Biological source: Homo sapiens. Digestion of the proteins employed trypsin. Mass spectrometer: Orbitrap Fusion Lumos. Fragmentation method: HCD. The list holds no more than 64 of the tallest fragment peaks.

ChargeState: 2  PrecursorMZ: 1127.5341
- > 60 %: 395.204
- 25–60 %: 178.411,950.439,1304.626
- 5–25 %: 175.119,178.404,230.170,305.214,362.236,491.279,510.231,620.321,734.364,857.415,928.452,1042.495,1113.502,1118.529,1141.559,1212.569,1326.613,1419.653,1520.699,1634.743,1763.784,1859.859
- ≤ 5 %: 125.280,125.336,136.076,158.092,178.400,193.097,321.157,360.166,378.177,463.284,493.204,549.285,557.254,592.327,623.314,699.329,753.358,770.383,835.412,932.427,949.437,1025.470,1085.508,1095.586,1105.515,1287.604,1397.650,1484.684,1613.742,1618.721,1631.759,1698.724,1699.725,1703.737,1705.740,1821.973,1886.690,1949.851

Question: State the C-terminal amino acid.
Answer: Arginine (R).

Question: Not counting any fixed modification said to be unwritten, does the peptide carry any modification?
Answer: Reportable modification: yes; a TMTpro tag on the N-terminus.

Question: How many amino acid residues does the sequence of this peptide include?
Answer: The peptide is 17 residues long.

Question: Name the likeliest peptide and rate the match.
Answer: [TMTpro]-GEENTDYVNASFIDGYR (secure, 99%)

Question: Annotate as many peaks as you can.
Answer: y1 (175.119); y3 (395.204); y4 (510.231); y5 (623.314); y6 (770.383); y7 (857.415); y8 (928.452); y9 (1042.495); y10 (1141.559); y11 (1304.626); y12 (1419.653); y13 (1520.699); y14 (1634.743); y15 (1763.784); b1 (362.236); b2 (491.279); b3 (620.321); b4 (734.364); b5 (835.412); b6 (950.439); b7 (1113.502); b8 (1212.569); b9 (1326.613); b10 (1397.650); b11 (1484.684); b12 (1631.759); b14 (1859.859); y1-NH3 (158.092); y2-NH3 (321.157); y3-NH3 (378.177); y4-NH3 (493.204); y6-NH3 (753.358); y9-NH3 (1025.470); y11-NH3 (1287.604); b6-H2O (932.427); b12-H2O (1613.742); a2 (463.284); a3 (592.327); a7 (1085.508); parent-H2O++ (1118.529); immonium Y (136.076); cleaved tag (305.214)

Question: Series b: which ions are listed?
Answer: b1, b2, b3, b4, b5, b6, b7, b8, b9, b10, b11, b12 and b14.